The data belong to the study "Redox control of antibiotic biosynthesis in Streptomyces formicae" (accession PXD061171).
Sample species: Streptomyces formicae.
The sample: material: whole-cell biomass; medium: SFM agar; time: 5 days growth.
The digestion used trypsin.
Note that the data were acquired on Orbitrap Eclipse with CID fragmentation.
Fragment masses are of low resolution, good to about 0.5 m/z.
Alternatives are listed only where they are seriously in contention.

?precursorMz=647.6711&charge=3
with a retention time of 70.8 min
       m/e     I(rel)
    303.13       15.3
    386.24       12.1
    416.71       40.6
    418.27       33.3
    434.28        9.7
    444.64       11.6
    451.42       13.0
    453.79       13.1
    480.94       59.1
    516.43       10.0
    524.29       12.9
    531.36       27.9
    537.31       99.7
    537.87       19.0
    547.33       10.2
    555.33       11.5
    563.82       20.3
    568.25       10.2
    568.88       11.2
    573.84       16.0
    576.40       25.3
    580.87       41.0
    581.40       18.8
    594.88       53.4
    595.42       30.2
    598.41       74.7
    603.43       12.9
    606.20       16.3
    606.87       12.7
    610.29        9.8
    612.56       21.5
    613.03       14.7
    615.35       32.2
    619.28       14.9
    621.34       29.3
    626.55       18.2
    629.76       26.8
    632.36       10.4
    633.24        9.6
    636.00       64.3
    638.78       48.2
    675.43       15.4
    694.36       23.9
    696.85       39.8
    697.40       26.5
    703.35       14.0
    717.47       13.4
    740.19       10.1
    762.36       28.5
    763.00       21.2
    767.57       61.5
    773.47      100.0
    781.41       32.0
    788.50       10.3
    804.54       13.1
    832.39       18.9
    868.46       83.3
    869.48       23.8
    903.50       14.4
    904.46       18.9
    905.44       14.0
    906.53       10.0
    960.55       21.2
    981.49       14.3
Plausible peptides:
#1 [TMTpro]-VGGNAEQISSYLDQR | almost certain, 99%
PTMs: a TMTpro tag on the N-terminus
Precursor mass error: -0.5 ppm
Source protein: Proteasome subunit alpha (prcA, A0A291Q4N4)
Location: 155-169
Organism: Streptomyces formicae
Residues the ladder does not order: V1-N4, A5-E6, Q14-R15
Marked peaks: 303.13 = y2; 418.27 = y3; 480.94 = b7^2; 531.36 = y4; 537.31 = b8^2; 555.33 = y9^2; 580.87 = b9^2; 615.35 = b10-18^2 or b4-17; 632.36 = b4; 675.43 = a5; 694.36 = y5; 696.85 = b11-18^2; 703.35 = b5 or y12-18^2; 762.36 = b12^2; 781.41 = y6; 804.54 = a6; 832.39 = b6; 868.46 = y7; 869.48 = y7 13C; 960.55 = b7; 981.49 = y8